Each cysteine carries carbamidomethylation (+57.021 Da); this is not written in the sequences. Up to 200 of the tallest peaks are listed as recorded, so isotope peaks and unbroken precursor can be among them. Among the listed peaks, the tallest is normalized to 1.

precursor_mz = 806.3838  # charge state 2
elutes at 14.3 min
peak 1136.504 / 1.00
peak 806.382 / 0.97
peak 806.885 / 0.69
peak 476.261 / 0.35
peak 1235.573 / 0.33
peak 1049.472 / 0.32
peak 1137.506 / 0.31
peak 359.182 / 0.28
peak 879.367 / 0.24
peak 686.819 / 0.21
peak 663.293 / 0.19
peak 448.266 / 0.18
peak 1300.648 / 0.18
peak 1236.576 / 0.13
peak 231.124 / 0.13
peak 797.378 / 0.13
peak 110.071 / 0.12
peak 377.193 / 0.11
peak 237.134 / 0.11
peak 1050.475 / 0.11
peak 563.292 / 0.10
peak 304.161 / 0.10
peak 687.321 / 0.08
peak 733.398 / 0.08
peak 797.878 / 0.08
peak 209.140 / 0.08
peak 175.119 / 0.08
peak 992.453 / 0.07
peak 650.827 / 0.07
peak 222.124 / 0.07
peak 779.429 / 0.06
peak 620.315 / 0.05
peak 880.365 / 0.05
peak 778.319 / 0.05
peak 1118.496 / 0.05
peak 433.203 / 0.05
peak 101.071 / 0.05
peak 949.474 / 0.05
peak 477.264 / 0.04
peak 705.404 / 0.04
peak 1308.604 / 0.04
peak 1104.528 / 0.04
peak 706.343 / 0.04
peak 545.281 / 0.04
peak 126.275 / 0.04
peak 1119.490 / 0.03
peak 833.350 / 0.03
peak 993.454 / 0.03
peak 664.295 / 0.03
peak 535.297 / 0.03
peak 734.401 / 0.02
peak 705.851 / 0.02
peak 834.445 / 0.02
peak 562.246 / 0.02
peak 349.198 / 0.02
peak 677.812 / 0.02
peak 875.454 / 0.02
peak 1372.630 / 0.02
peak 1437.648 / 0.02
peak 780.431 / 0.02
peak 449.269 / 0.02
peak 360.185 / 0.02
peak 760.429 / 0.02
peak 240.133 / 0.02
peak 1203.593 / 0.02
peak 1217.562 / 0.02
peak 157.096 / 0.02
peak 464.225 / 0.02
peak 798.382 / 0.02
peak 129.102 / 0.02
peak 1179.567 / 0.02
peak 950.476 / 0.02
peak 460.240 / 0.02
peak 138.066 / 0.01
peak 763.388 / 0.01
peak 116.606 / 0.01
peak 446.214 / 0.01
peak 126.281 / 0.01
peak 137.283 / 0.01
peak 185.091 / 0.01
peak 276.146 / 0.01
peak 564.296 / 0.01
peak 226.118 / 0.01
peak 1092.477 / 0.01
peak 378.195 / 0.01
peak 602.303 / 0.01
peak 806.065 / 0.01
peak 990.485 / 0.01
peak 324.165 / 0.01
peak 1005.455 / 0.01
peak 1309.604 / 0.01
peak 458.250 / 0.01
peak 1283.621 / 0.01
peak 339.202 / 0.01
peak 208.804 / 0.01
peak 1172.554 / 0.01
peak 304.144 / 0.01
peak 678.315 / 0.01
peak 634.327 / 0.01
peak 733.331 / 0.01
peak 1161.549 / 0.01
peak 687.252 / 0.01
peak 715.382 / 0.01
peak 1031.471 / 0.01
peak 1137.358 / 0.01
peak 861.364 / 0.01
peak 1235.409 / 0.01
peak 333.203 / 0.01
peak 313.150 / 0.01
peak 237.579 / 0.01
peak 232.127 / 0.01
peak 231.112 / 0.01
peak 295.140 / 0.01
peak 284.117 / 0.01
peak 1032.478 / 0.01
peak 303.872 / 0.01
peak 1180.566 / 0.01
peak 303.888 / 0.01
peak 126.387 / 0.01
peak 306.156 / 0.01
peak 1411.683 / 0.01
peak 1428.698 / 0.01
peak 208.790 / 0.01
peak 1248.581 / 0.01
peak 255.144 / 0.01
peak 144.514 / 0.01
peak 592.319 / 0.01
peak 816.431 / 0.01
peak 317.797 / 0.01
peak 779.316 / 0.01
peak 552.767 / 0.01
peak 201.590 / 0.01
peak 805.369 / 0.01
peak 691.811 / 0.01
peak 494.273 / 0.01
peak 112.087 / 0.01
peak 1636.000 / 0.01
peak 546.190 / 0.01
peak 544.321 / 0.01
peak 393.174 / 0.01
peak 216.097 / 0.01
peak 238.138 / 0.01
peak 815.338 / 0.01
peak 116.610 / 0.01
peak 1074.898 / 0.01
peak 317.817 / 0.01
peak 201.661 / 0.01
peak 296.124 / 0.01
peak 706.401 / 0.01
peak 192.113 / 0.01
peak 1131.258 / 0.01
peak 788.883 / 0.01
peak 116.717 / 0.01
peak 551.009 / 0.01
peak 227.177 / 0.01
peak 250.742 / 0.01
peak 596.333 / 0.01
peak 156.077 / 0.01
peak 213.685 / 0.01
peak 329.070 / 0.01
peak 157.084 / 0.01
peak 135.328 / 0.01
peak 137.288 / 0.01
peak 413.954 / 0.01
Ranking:
* [Gln->pyro-Glu]-QKHVSGITDTEEER 99%
Modifications: cyclisation to pyroglutamate on the N-terminus; Molecular formula: C66H106N20O27; Precursor error: -0.4 ppm; Taxon: Homo sapiens; Neutral mass: 1610.753 Da
Ion assignments: 101.07 is immonium Q, 110.07 is immonium H, 112.09 is immonium R-NH3, 175.12 is y1, 209.14 is int. HV-CO, 222.12 is b2-H2O, 237.13 is int. HV, 238.14 is int. HV 13C, 240.13 is b2, 304.16 is y2, 306.16 is int. HVS-H2O, 324.17 is int. HVS, 349.20 is a3, 359.18 is b3-H2O, 360.19 is b3-H2O 13C, 377.19 is b3, 378.20 is b3 13C, 433.20 is y3, 448.27 is a4, 449.27 is a4 13C, 458.25 is b4-H2O, 476.26 is b4, 477.26 is b4 13C, 535.30 is a5, 545.28 is b5-H2O, 562.25 is y4, 563.29 is b5, 564.30 is b5 13C, 592.32 is a6, 602.30 is b6-H2O, 620.32 is b6, 663.29 is y5, 664.30 is y5 13C, 677.81 is y12-H2O^2+, 678.32 is y12-H2O^2+ 13C, 686.82 is y12^2+, 687.32 is y12^2+ 13C, 705.40 is a7, 706.40 is a7 13C, 715.38 is b7-H2O, 733.40 is b7, 734.40 is b7 13C, 778.32 is y6, 779.32 is y6 13C, 797.38 is precursor-H2O^2+, 797.88 is precursor-H2O^2+ 13C, 798.38 is precursor-H2O^2+ 13C2, 806.38 is precursor^2+, 806.89 is precursor^2+ 13C, 816.43 is b8-H2O, 834.45 is b8, 861.36 is y7-H2O, 879.37 is y7, 880.37 is y7 13C, 949.47 is b9, 950.48 is b9 13C, 992.45 is y8, 993.45 is y8 13C, 1031.47 is y9-H2O, 1032.48 is y9-H2O 13C, 1049.47 is y9, 1050.48 is y9 13C, 1118.50 is y10-H2O, 1119.49 is y10-H2O 13C, 1136.50 is y10, 1137.51 is y10 13C, 1161.55 is b11-H2O, 1179.57 is b11, 1180.57 is b11 13C, 1217.56 is y11-H2O, 1235.57 is y11, 1236.58 is y11 13C, 1308.60 is b12, 1309.60 is b12 13C, 1372.63 is y12, 1437.65 is b13
Probably mixed in: SPQPVNDDNIRETK (2+), giving 185.09 is b2, 313.15 is b3, 760.43 is y6, 875.45 is y7, 990.49 is y8, 1104.53 is y9, 1203.59 is y10, 1300.65 is y11, 1428.70 is y12

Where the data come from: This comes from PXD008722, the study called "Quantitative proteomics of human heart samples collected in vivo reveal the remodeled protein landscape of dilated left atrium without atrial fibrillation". The biological source of the sample is Homo sapiens. Experimental condition: material: right atrium biopsy; clinical group: mitral valve regurgitation; fraction: 7. Proteins were digested with trypsin. The measurements used Q Exactive as the mass spectrometer and HCD for fragmentation.